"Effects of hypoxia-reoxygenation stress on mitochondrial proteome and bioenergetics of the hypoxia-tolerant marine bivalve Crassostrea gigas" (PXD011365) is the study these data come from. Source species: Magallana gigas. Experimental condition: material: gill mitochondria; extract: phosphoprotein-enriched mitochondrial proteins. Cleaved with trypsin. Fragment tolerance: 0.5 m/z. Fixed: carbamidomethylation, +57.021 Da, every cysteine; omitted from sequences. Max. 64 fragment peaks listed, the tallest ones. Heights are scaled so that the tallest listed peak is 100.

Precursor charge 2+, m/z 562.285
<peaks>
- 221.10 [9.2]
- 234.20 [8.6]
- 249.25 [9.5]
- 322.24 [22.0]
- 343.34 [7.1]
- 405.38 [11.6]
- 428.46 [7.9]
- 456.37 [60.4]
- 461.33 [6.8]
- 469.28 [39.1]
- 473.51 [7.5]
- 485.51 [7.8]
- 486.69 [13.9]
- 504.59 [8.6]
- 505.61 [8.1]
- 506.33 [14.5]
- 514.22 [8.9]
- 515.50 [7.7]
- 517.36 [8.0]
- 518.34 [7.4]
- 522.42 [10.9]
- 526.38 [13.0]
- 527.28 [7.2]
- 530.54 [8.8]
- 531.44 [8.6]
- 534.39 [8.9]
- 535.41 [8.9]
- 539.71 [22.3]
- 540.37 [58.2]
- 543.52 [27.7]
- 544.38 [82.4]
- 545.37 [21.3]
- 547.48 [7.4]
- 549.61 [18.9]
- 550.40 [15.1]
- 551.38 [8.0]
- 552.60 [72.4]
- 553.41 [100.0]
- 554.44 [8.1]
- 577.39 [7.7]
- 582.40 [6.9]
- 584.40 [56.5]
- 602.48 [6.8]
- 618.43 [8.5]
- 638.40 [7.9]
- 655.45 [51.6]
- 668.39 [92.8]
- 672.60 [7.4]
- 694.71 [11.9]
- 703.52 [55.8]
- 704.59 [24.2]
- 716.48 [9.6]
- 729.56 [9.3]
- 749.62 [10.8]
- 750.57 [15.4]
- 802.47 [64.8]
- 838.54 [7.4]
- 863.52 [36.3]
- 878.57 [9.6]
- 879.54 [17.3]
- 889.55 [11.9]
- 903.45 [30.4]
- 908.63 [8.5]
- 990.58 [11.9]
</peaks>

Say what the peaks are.
221.10 y2 +SD, 322.24 y3 +T, 469.28 y4 +F, 540.37 y5 +A, 668.39 y6 +Q, 838.54 y8 +GL, 343.34 b4, 456.37 b5 +L, 584.40 b6 +Q, 655.45 b7 +A, 802.47 b8 +F, 903.45 b9 +T, 990.58 b10 +S, 638.40 b7-NH3, 428.46 a5, 553.41 precursor-H2O++

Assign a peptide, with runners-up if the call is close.
AITGLQAFTSD
Reliability: 99%

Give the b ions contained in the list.
b4, b5, b6, b7, b8, b9 and b10.

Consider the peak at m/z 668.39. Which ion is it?
m/z 668.39 is assigned as y6, that is, the last 6 residues (QAFTSD), charge 1+.